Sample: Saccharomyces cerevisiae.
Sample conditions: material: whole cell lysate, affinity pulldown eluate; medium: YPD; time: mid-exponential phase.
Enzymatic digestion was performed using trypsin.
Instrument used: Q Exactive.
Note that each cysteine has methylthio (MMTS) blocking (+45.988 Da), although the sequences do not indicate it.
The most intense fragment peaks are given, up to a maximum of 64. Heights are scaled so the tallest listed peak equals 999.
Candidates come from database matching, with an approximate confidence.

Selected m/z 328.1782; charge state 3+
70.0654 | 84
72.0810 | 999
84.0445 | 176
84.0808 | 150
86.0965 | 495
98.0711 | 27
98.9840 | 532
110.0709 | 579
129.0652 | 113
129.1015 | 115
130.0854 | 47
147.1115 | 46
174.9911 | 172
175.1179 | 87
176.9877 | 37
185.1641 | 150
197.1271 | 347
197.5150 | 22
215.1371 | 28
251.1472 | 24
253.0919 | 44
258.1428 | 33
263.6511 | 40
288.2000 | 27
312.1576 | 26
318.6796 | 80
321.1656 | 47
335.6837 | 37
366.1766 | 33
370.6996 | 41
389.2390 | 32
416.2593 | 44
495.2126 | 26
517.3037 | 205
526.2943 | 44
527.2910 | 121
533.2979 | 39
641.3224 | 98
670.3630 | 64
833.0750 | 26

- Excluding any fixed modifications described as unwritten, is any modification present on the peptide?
  Nope.

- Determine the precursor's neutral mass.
  Using (m/z − 1.00728) × 3, the mass is 981.513 Da.

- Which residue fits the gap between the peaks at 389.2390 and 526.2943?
  Gap 137.0553: histidine (H), residue mass 137.0589.

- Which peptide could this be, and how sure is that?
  {"EIVDHLEK": 0.99}

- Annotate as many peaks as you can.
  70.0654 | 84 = ?
72.0810 | 999 = immonium V
84.0445 | 176 = immonium E-H2O
84.0808 | 150 = immonium K-NH3
86.0965 | 495 = immonium L/I
98.0711 | 27 = ?
98.9840 | 532 = ?
110.0709 | 579 = immonium H
129.0652 | 113 = ?
129.1015 | 115 = y1-H2O+
130.0854 | 47 = y1-NH3+
147.1115 | 46 = y1+
174.9911 | 172 = ?
175.1179 | 87 = ?
176.9877 | 37 = ?
185.1641 | 150 = ?
197.1271 | 347 = ?
197.5150 | 22 = ?
215.1371 | 28 = a2+
251.1472 | 24 = internal HL
253.0919 | 44 = internal DH
258.1428 | 33 = y2-H2O+
263.6511 | 40 = y4++
288.2000 | 27 = ?
312.1576 | 26 = y5-H2O++
318.6796 | 80 = ?
321.1656 | 47 = y5++
335.6837 | 37 = ?
366.1766 | 33 = internal DHL
370.6996 | 41 = y6++
389.2390 | 32 = y3+
416.2593 | 44 = ?
495.2126 | 26 = ?
517.3037 | 205 = ?
526.2943 | 44 = y4+
527.2910 | 121 = ?
533.2979 | 39 = ?
641.3224 | 98 = y5+
670.3630 | 64 = ?
833.0750 | 26 = ?

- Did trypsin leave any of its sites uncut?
  None present.